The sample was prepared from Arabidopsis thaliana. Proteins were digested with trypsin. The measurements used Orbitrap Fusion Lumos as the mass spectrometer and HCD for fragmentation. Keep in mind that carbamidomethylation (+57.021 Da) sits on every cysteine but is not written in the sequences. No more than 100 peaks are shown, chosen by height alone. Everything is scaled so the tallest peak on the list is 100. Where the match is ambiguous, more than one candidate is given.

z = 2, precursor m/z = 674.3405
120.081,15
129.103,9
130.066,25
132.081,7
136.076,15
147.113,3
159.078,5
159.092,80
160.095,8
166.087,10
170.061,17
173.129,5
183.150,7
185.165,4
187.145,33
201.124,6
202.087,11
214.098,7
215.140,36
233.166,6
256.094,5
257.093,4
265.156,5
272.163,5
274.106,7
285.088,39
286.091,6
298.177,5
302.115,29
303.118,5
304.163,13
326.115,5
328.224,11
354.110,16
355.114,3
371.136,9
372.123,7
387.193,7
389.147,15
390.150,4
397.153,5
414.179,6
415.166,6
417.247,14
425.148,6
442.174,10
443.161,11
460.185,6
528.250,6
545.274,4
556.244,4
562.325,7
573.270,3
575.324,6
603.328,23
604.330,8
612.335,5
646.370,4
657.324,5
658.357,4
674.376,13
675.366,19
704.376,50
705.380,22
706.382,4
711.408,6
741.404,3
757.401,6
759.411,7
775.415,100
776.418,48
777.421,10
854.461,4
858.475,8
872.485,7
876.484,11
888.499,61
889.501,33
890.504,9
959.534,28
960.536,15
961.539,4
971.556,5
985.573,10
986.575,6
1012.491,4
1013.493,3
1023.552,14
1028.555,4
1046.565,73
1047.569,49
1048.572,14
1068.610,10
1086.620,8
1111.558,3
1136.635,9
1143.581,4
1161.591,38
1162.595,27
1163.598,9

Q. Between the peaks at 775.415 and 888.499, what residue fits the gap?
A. Difference 113.084, in line with leucine or isoleucine (L/I) (residue mass 113.084).

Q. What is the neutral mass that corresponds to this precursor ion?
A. A neutral mass of 1346.666 Da follows from (m/z − 1.00728) × 2.

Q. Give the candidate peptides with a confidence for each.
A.
1. WDSALATWLRE 99%

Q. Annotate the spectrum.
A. {"159.078": "int(SA)", "159.092": "imm. W", "160.095": "imm. W isotope", "256.094": "int(DSA-H2O)", "272.163": "int(SAL)", "274.106": "int(DSA)", "302.115": "b2", "303.118": "b2 isotope", "304.163": "y2", "371.136": "b3-H2O", "389.147": "b3", "390.150": "b3 isotope", "417.247": "y3", "442.174": "b4-H2O", "460.185": "b4", "545.274": "a5", "573.270": "b5", "603.328": "y4", "604.330": "y4 isotope", "704.376": "y5", "705.380": "y5 isotope", "706.382": "y5 2nd isotope", "757.401": "y6-H2O", "775.415": "y6", "776.418": "y6 isotope", "777.421": "y6 2nd isotope", "888.499": "y7", "889.501": "y7 isotope", "890.504": "y7 2nd isotope", "959.534": "y8", "960.536": "y8 isotope", "961.539": "y8 2nd isotope", "1028.555": "y9-H2O", "1046.565": "y9", "1047.569": "y9 isotope", "1048.572": "y9 2nd isotope", "1143.581": "y10-H2O", "1161.591": "y10", "1162.595": "y10 isotope", "1163.598": "y10 2nd isotope"}

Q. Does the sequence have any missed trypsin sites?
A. 1, located after R10.